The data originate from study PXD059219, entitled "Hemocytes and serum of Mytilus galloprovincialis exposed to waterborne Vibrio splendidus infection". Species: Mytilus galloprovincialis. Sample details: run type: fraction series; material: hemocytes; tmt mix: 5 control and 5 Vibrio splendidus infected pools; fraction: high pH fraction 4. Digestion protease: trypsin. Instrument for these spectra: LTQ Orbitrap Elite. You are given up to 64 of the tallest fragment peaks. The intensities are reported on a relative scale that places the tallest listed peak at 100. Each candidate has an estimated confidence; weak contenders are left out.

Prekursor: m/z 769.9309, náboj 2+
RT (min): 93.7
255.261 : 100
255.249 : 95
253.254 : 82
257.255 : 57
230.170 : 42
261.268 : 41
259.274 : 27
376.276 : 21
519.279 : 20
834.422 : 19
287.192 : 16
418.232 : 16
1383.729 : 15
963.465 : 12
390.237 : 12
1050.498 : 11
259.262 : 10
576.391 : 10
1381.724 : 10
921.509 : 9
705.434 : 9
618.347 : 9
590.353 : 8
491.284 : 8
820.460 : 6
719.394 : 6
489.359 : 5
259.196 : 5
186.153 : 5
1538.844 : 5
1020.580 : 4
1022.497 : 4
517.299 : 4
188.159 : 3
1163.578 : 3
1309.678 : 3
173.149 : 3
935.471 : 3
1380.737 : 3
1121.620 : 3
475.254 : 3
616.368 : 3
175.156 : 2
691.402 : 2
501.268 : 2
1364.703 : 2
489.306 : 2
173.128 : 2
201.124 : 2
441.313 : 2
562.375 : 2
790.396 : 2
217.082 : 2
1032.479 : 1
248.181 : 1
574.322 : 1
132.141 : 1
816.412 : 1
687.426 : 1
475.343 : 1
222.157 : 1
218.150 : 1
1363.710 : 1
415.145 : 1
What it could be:
1) [TMT6plex]-GMTVTEESVK[TMT6plex] (very high, 99%)
PTMs: a TMT 6/10/11-plex tag on the N-terminus and a TMT 6/10/11-plex tag on K10; Formula: C60[13C]8H117N13[15N]2O22S; Calculated monoisotopic mass: 1537.8427 Da; Precursor error: +2.9 ppm; Matched intensity: 26%; Backbone bonds with an ion: 8 of 9; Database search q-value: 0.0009; From protein: Apextrin C-terminal domain-containing protein (MGAL_10B070013, A0A8B6EE30); Species: Mytilus galloprovincialis; Precursor neutral mass: 1537.847 Da; Residues the ladder does not order: none
Peak identities:
255.261 : 100 [?]
255.249 : 95 [?]
253.254 : 82 [?]
257.255 : 57 [?]
230.170 : 42 [whole tag]
261.268 : 41 [?]
259.274 : 27 [?]
376.276 : 21 [y1+]
519.279 : 20 [b3+]
834.422 : 19 [?]
287.192 : 16 [b1+]
418.232 : 16 [b2+]
1383.729 : 15 [?]
963.465 : 12 [?]
390.237 : 12 [a2+]
1050.498 : 11 [?]
259.262 : 10 [?]
576.391 : 10 [?]
1381.724 : 10 [?]
921.509 : 9 [y6+]
705.434 : 9 [?]
618.347 : 9 [b4+]
590.353 : 8 [a4+]
491.284 : 8 [a3+]
820.460 : 6 [y5+]
719.394 : 6 [b5+]
489.359 : 5 [?]
259.196 : 5 [a1+]
186.153 : 5 [?]
1538.844 : 5 [precursor+]
1020.580 : 4 [y7+]
1022.497 : 4 [?]
517.299 : 4 [?]
188.159 : 3 [?]
1163.578 : 3 [b9+]
1309.678 : 3 [?]
173.149 : 3 [?]
935.471 : 3 [?]
1380.737 : 3 [?]
1121.620 : 3 [y8+]
475.254 : 3 [?]
616.368 : 3 [?]
175.156 : 2 [?]
691.402 : 2 [a5+]
501.268 : 2 [b3-H2O+]
1364.703 : 2 [?]
489.306 : 2 [?]
173.128 : 2 [?]
201.124 : 2 [?]
441.313 : 2 [?]
562.375 : 2 [y3+]
790.396 : 2 [?]
217.082 : 2 [?]
1032.479 : 1 [?]
248.181 : 1 [?]
574.322 : 1 [?]
132.141 : 1 [?]
816.412 : 1 [?]
687.426 : 1 [?]
475.343 : 1 [y2+]
222.157 : 1 [?]
218.150 : 1 [?]
1363.710 : 1 [?]
415.145 : 1 [?]